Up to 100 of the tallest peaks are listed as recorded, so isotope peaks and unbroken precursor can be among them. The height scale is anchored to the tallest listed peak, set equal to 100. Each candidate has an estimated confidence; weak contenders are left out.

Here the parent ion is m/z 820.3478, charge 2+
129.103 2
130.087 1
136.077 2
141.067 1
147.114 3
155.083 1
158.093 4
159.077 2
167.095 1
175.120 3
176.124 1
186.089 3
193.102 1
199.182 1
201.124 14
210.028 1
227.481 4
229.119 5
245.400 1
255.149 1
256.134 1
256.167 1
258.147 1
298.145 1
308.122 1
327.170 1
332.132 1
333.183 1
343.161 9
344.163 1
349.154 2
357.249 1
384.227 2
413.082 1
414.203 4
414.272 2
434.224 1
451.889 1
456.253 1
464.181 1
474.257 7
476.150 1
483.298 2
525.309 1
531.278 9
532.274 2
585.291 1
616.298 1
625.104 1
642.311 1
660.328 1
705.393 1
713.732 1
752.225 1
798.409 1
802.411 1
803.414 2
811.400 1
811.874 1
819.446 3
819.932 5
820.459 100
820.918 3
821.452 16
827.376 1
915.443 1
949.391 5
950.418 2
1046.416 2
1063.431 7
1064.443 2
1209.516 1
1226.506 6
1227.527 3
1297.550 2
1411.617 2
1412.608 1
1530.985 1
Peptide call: DINAYNC(cam)EE(cam)PTEK 50%; or DINAYNC(cam)EEPTE(cam)K 35%; or other 15%
The fragments leave the site open.
Taxon: Homo sapiens | Measured neutral mass: 1638.681 Da
Identified fragments for the leading candidate:
y1-H2O 129.103
y1-NH3 130.087
imm. Y 136.077
y1 147.114
NA-CO internal 158.093
NA internal 186.089
a2 201.124
b2 229.119
y2-H2O 258.147
b3 343.161
b3 M+1 344.163
NAY internal 349.154
b4 414.203
y4-H2O 456.253
y4 474.257
C(cam)EE(cam) internal 476.150
y5-H2O 642.311
y5 660.328
y7 949.391
y8-NH3 1046.416
y8 1063.431
y9 1226.506
y10 1297.550

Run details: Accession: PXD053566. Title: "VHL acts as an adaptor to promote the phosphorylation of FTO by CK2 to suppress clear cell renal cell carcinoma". Taxonomy: Homo sapiens. Protein cleavage by trypsin. Note that the data were acquired on Q Exactive HF with HCD fragmentation.